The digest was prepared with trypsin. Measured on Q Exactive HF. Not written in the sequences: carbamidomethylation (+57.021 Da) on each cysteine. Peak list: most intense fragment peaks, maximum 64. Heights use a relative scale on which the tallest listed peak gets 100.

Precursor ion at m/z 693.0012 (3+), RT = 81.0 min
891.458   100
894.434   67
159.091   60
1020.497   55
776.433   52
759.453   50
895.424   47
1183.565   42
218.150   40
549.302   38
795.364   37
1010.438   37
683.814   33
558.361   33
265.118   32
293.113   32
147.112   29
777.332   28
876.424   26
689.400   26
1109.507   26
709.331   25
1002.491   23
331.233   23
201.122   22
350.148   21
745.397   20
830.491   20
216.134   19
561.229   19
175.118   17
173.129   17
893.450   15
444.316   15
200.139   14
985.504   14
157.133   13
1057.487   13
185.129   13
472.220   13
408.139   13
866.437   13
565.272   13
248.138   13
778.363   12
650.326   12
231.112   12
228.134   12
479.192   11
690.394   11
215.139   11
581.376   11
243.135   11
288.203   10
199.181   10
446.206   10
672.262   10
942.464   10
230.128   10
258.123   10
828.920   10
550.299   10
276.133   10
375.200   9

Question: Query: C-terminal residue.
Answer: Lysine, i.e. K.

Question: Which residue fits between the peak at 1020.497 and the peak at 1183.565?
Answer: With a residue mass of 163.063, tyrosine (Y) matches the gap of 163.068.

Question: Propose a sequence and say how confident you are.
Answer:
- SKYWETVYEDSMNLIAK	99%

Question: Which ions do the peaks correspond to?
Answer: y1 +K at 147.112, y2 +A at 218.150, y3 +I at 331.233, y4 +L at 444.316, y5 +N at 558.361, y6 +M at 689.400, y7 +S at 776.433, y8 +D at 891.458, y9 +E at 1020.497, y10 +Y at 1183.565, b2 +SK at 216.134, b4 +YW at 565.272, b6 +ET at 795.364, b7 +V at 894.434, b8 +Y at 1057.487, y2-H2O at 200.139, y2-NH3 at 201.122, y9-H2O at 1002.491, b7-H2O at 876.424, a7 at 866.437, internal IA-CO at 157.133, internal IA at 185.129, internal NL at 228.134, internal YE-CO at 265.118, internal YE at 293.113, internal YW at 350.148, internal YED at 408.139, internal SMNL at 446.206, internal YWE at 479.192, imm W at 159.091

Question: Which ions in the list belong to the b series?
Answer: b2, b4, b6, b7 and b8.